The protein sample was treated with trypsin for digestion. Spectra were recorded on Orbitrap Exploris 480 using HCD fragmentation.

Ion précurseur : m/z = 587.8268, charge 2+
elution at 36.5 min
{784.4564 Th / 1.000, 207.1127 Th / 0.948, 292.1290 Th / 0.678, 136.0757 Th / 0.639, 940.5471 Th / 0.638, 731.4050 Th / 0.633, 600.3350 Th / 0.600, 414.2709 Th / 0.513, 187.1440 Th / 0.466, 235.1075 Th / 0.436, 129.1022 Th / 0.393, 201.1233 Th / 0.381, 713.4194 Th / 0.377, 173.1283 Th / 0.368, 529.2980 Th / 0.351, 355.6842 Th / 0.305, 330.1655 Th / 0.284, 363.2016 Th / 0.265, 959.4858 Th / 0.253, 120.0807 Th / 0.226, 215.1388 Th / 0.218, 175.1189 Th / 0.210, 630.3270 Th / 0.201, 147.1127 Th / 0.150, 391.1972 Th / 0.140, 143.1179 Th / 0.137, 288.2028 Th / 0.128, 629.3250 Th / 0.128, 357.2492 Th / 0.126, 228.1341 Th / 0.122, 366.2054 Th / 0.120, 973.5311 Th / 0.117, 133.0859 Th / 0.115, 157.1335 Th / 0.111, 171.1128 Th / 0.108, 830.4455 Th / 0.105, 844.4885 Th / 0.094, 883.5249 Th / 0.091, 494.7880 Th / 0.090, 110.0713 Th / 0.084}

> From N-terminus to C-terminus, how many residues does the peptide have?
The peptide is 12 residues long.

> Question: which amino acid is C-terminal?
Lysine, written K.

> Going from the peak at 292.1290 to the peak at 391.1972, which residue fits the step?
With a residue mass of 99.0684, valine (V) matches the gap of 99.0682.

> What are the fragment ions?
784.4564 (y8), 207.1127 (a2), 292.1290 (b3), 136.0757 (immonium Y), 940.5471 (y10), 600.3350 (y6), 414.2709 (y4), 235.1075 (b2), 129.1022 (y1-H2O), 713.4194 (y7), 529.2980 (y5), 363.2016 (a4), 147.1127 (y1), 391.1972 (b4), 143.1179 (internal-VA-CO), 357.2492 (y3), 228.1341 (internal-GVA), 171.1128 (internal-VA), 883.5249 (y9)

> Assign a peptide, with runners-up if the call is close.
{"AYGVAIADGPLK": 0.99}

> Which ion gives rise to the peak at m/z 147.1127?
It is y1 at m/z 147.1127: the last residue (K), charge 1+.

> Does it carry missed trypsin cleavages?
There are none.